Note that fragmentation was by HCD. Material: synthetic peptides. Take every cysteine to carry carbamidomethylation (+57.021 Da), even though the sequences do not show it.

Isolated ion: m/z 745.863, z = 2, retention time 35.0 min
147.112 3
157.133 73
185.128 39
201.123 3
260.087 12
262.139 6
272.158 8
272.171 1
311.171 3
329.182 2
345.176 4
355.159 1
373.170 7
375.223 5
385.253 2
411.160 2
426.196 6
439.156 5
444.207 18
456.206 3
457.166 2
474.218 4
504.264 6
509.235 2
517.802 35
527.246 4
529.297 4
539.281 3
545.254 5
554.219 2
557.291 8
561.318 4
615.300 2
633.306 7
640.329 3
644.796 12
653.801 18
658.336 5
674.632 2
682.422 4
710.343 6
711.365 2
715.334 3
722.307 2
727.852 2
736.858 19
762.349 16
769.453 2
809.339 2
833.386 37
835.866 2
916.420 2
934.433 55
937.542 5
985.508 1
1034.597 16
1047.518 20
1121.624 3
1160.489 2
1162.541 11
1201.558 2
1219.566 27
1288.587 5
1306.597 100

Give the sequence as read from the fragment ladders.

The precursor's neutral mass is 1489.711 Da, given m/z 745.863 and charge 2+.

y ladder, starting at 19.018 for water plus a proton, read from the C-terminus:
y1 147.112: +128.094 = K
y2 262.139: +115.027 = D
y3 375.223: +113.084 = L/I
y4 504.264: +129.041 = E
y5 633.306: +129.042 = E
y6 762.349: +129.043 = E
y7 833.386: +71.037 = A
y8 934.433: +101.047 = T
y9 1047.518: +113.085 = L/I
y10 1162.541: +115.023 = D
y11 1219.566: +57.025 = G
y12 1306.597: +87.031 = S
What remains between the final y ion and the whole peptide (MH+)? 184.12 = a mass that would fit A + L/I

From the N-terminus, the b series, with one proton (1.007) as its origin:
b2 185.128: +184.121 = a mass that would fit A + L/I
b3 272.158: +87.030 = S
b4 329.182: +57.024 = G
b5 444.207: +115.025 = D
b6 557.291: +113.084 = L/I
b7 658.336: +101.045 = T

These steps get as far as [184.121]SGDLTAEEELDK, leaving the gaps open. Any L could be I.

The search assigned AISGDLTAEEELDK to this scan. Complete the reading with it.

184.121 Da is AI, whose residues add up to 184.121.
Calculated mass 1489.715 Da; observed 1489.711 Da.

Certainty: very high, 99%
Identified fragments:
- y1, 147.112
- y2, 262.139
- y3, 375.223
- y4, 504.264
- y5, 633.306
- y6, 762.349
- y7, 833.386
- y8, 934.433
- y9, 1047.518
- y10, 1162.541
- y11, 1219.566
- y12, 1306.597
- y12^2, 653.801
- y13^2, 710.343
- b2, 185.128
- b3, 272.158
- b4, 329.182
- b5, 444.207
- b6, 557.291
- b7, 658.336
- y5-18, 615.300
- y8-18, 916.420
- y11-18, 1201.558
- y12-18, 1288.587
- y12-18^2, 644.796
- b4-18, 311.171
- b5-18, 426.196
- b6-18, 539.281
- b7-18, 640.329
- b8-18, 711.365
- a2, 157.133
- a6, 529.297
- precursor-18^2, 736.858
- internal-IS, 201.123
- internal-SGD, 260.087
- internal-ISGD, 373.170